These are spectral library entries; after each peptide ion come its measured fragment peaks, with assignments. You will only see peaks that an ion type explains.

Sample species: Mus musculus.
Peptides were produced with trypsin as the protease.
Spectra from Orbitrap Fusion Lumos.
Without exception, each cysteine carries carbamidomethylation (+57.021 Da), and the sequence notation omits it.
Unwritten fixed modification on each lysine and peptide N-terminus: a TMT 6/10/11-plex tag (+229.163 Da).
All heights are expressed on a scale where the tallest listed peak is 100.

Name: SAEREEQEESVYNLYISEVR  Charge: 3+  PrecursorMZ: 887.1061
136.075 <24%> = imm. Y
175.118 <39%> = y1
201.087 <13%> = int. AE
230.170 <94%> = cleaved tag
274.187 <57%> = y2
278.113 <14%> = int. YN
466.240 <13%> = b6(2+)
517.281 <23%> = b3
594.786 <17%> = b8(2+)
603.346 <17%> = y5
659.308 <26%> = b9(2+)
693.820 <17%> = b10-H2O(2+)
702.825 <44%> = b10(2+)
752.361 <33%> = b11(2+)
766.409 <44%> = y6
785.400 <16%> = b5-NH3
833.891 <52%> = b12(2+)
947.455 <28%> = b14(2+)
993.537 <33%> = y8
1156.602 <20%> = y9
1780.819 <100%> = b13
Assignment confidence: very high

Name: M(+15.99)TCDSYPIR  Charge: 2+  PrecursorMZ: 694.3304
136.075 <7%> = imm. Y
175.118 <15%> = y1
230.169 <30%> = cleaved tag
271.176 <2%> = y2-NH3
368.228 <16%> = y3-NH3
385.255 <5%> = y3
548.318 <2%> = y4
635.350 <31%> = y5
662.331 <100%> = precursor-CH4SO(2+)
689.311 <23%> = b4-CH4SO
750.376 <2%> = y6
753.311 <2%> = b4
776.343 <10%> = b5-CH4SO
840.342 <2%> = b5
910.407 <15%> = y7
939.406 <12%> = b6-CH4SO
1003.408 <2%> = b6
1011.453 <6%> = y8
1036.458 <2%> = b7-CH4SO
Assignment confidence: very high

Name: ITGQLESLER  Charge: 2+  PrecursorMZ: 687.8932
102.055 <4%> = imm. E
112.087 <4%> = imm. R-NH3
158.092 <6%> = y1-NH3
175.119 <50%> = y1
201.123 <3%> = int. SL
215.139 <3%> = int. LE-CO
230.170 <100%> = cleaved tag
243.134 <8%> = int. LE
287.135 <19%> = y2-NH3
304.161 <3%> = y2
315.259 <33%> = a1
330.166 <4%> = int. LES
343.254 <32%> = b1
400.219 <7%> = y3-NH3
444.302 <10%> = b2
501.323 <10%> = b3
504.277 <35%> = y4
601.387 <10%> = a4
629.382 <56%> = b4
633.320 <4%> = y5
714.470 <4%> = a5
742.465 <28%> = b5
746.403 <8%> = y6
843.513 <6%> = a6
871.508 <32%> = b6
931.483 <16%> = y8
940.529 <12%> = b7-H2O
958.540 <27%> = b7
1032.531 <67%> = y9
1053.614 <7%> = b8-H2O
1071.625 <7%> = b8
Assignment confidence: very high

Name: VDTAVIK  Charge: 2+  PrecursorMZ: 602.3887
230.170 <100%> = cleaved tag
270.108 <4%> = int. DTA-H2O
288.118 <6%> = int. DTA
301.243 <31%> = a1
329.238 <22%> = b1
376.275 <51%> = y1
387.187 <5%> = int. DTAV
444.265 <62%> = b2
489.359 <40%> = y2
517.318 <8%> = a3
527.302 <2%> = b3-H2O
545.313 <26%> = b3
588.355 <14%> = a4
588.428 <22%> = y3
593.383 <9%> = precursor-H2O(2+)
598.339 <5%> = b4-H2O
616.350 <56%> = b4
659.464 <16%> = y4
687.424 <12%> = a5
715.418 <58%> = b5
760.512 <29%> = y5
800.507 <3%> = a6
828.502 <22%> = b6
857.528 <3%> = y6-H2O
875.538 <26%> = y6
Assignment confidence: very high

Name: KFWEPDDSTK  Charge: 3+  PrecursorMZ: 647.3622
213.086 <6%> = int. PD
230.162 <6%> = y2-H2O(2+)
230.170 <100%> = cleaved tag
294.217 <20%> = b1(2+)
328.113 <7%> = int. PDD
367.751 <33%> = b2(2+)
376.275 <34%> = y1
446.236 <9%> = y6(2+)
460.291 <7%> = y2-NH3
477.322 <11%> = y2
559.433 <9%> = a1
564.356 <52%> = y3
573.840 <8%> = b5(2+)
587.428 <21%> = b1
641.359 <21%> = precursor-H2O(3+)
679.381 <44%> = y4
734.497 <25%> = b2
794.408 <15%> = y5
892.577 <10%> = a3
920.574 <39%> = b3
1002.495 <12%> = y7-H2O
1020.503 <17%> = y7
1021.622 <66%> = a4
1049.618 <98%> = b4
1206.582 <14%> = y8
1261.697 <31%> = b6
1353.650 <8%> = y9
1376.724 <46%> = b7
Assignment confidence: very high

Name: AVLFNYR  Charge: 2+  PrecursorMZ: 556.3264
112.086 <5%> = imm. R-NH3
120.080 <23%> = imm. F
136.075 <26%> = imm. Y
158.092 <24%> = y1-NH3
175.118 <58%> = y1
213.159 <6%> = int. VL
230.169 <88%> = cleaved tag
250.118 <10%> = int. NY-CO
262.118 <8%> = int. FN
273.211 <19%> = a1
278.113 <6%> = int. NY
301.206 <43%> = b1
321.155 <24%> = y2-NH3
338.182 <14%> = y2
372.280 <17%> = a2
375.202 <7%> = int. LFN
400.275 <75%> = b2
425.180 <7%> = int. FNY
435.197 <23%> = y3-NH3
452.224 <6%> = y3
485.363 <13%> = a3
513.358 <100%> = b3
538.269 <8%> = int. LFNY
582.266 <10%> = y4-NH3
599.293 <14%> = y4
632.432 <10%> = a4
660.427 <57%> = b4
712.375 <27%> = y5
774.470 <52%> = b5
811.443 <35%> = y6
Assignment confidence: very high